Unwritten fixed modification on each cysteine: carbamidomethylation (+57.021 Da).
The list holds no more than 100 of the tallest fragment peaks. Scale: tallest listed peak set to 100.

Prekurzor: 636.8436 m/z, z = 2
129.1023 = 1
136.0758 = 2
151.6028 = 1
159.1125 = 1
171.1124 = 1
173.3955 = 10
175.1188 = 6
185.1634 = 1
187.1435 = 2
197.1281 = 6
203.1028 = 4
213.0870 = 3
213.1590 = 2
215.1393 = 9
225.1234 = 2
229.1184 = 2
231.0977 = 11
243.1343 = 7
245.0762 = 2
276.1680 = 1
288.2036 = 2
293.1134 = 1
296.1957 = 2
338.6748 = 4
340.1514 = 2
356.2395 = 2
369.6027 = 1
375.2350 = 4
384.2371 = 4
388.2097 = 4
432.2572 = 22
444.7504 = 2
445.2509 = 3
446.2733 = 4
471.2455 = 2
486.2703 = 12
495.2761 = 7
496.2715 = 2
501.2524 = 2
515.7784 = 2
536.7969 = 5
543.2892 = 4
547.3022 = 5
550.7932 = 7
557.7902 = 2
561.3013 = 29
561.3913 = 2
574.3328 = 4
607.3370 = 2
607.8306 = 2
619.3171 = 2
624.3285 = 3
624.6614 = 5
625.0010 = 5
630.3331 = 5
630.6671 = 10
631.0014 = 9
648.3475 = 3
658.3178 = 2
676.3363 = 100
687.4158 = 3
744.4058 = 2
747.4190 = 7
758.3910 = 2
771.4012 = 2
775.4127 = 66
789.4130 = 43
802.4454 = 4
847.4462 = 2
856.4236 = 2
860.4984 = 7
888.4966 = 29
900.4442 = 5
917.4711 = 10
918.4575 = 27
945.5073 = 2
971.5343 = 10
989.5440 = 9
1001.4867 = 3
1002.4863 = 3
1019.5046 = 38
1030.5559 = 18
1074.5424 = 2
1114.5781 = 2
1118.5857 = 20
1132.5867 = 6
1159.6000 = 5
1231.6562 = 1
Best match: IELDDLQGLTR (prob. 90%)
Monoisotopic mass: 1271.6721 Da; Error: +0.4 ppm; Share of listed intensity explained: 12%; Bonds covered: 9 of 10; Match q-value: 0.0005; Species: Ferrimicrobium acidiphilum; Observed mass: 1271.673 Da
Peak identities: y1+ +R (175.1188) | y2+ +T (276.1680) | y4+ +GL (446.2733) | y5+ +Q (574.3328) | y6+ +L (687.4158) | y7+ +D (802.4454) | y8+ +D (917.4711) | y9+ +L (1030.5559) | y9++ (515.7784) | y10+ +E (1159.6000) | b2+ +IE (243.1343) | b4+ +LD (471.2455) | y8-NH3+ (900.4442) | b2-H2O+ (225.1234) | a2+ (215.1393)

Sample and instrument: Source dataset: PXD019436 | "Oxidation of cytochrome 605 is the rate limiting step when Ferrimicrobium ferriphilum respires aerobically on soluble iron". The sample was prepared from Ferrimicrobium acidiphilum DSM 19497. Experimental condition: run type: fraction series; strain: DSM 19497; material: cells; fraction: basic reverse phase fraction 09. The protease here was trypsin. The fragmentation method was HCD, and the measurements were made on Orbitrap Fusion.